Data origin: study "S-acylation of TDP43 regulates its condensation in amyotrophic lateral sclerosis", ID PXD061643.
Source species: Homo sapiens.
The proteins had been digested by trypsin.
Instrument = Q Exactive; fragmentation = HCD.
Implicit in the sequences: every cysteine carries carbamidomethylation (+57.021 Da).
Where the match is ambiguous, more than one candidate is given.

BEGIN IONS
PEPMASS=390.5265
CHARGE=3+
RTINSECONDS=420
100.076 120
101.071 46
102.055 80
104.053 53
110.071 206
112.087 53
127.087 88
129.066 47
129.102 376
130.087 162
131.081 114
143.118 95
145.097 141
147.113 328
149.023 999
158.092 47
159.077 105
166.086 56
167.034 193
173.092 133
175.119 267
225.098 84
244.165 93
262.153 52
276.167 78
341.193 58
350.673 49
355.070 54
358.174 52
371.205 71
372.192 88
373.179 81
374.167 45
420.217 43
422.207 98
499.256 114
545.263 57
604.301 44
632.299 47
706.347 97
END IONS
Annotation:
* 110.071 = imm(H)
* 112.087 = imm(R-NH3)
* 145.097 = a2
* 158.092 = y1-NH3
* 173.092 = b2
* 175.119 = y1
* 420.217 = y4
* 422.207 = y9^2
* 632.299 = y7-NH3
* 706.347 = y8
Leading candidate: ATPGHGGATSSAR
ID confidence: 0.85
Alternatives: something else, probability 0.15
Modifications: none
Theoretical neutral mass: 1168.5585 Da
Error: -0.7 ppm
Bond coverage: 5 of 12
Protein match: Splicing factor 3B subunit 1 (SF3B1, O75533)
Taxon: Homo sapiens